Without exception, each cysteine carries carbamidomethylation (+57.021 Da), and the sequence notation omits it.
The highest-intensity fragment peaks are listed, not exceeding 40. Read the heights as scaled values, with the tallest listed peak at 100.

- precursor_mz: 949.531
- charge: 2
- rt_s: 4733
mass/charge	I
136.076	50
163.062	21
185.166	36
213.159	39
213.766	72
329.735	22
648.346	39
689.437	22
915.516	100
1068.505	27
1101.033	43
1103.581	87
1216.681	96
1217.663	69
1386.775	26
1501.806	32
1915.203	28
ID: VIGQNGILSTPAVSCIIR
Probability correct: 90%
Mods: only the fixed ones
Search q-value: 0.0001
Peptide ends: one end was not made by the enzyme
Stretches of unproven order: V1-I2, G3-N5, G6-I7, S9-T10, P11-V13, S14-R18
Peaks accounted for: y5 at 648.346 | y8 at 915.516 | y10 at 1103.581 | y11 at 1216.681 | y13 at 1386.775 | b2 at 213.159 | a2 at 185.166

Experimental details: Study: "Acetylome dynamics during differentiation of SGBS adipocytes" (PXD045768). Derived from Homo sapiens. Sample details: strain: SGBS; material: differentiating adipocytes (cells); treatment: adipogenic differentiation; extract: acetyl-lysine immunoaffinity enriched peptides. Protease for the digest: trypsin. The spectra were recorded on Q Exactive HF.